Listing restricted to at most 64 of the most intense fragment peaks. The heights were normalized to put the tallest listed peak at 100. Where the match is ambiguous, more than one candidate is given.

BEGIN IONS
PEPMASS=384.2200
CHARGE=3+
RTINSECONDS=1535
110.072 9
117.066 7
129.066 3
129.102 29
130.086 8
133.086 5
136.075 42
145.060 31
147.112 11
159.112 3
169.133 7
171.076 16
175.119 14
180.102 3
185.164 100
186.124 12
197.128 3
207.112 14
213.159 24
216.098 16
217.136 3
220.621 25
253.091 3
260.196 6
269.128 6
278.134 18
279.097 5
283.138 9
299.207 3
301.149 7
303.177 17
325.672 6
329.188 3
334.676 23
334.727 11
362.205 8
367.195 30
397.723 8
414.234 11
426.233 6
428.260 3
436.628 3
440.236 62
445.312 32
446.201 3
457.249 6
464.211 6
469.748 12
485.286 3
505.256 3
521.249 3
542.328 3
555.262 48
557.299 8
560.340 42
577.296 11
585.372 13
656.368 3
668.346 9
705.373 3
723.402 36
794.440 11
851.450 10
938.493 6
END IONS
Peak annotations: 117.07 = internal SG-CO, 129.07 = internal GA, 129.10 = y1-H2O, 130.09 = y1-NH3, 136.08 = immonium Y, 145.06 = internal SG, 147.11 = y1, 185.16 = a2, 186.12 = internal GK, 213.16 = b2, 216.10 = internal SGA, 260.20 = y2, 279.10 = internal YD, 299.21 = internal GKI, 301.15 = internal DGK, 362.21 = y6++, 397.72 = y7++, 414.23 = internal DGKI, 426.23 = y8++, 445.31 = y4, 464.21 = internal YDGK, 469.75 = y9++, 542.33 = y5-H2O, 560.34 = y5, 723.40 = y6, 794.44 = y7, 938.49 = y9
Possible sequences: {"IVSGAYDGKIK": "almost certain"}
Formula: C52H87N13O16; Calculated monoisotopic mass: 1149.6394 Da; Mass error: -1.0 ppm; Matched intensity: 54%; Observed mass: 1149.638 Da

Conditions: Organism: Homo sapiens. enzyme=trypsin. Tandem mass spectra were obtained by HCD.